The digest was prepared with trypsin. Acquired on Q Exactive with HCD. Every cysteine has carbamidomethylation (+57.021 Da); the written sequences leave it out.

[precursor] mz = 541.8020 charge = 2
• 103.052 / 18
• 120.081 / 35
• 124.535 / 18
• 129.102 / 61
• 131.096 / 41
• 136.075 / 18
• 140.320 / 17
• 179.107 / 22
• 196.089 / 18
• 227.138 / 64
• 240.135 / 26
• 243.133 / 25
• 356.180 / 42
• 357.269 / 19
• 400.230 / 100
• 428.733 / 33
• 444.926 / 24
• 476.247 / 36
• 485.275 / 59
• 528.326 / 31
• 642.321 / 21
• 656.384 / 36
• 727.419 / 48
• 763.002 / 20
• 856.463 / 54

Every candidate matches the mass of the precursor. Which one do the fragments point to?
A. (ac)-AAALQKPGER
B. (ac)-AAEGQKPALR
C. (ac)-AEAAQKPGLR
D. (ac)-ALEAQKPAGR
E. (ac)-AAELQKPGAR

Answer: D

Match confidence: very strong, 99%
What each peak is: 227.14 [b2], 243.13 [int LE], 356.18 [b3], 400.23 [y4], 428.73 [y8(2+)], 485.28 [y9(2+)], 528.33 [y5], 656.38 [y6], 727.42 [y7], 856.46 [y8]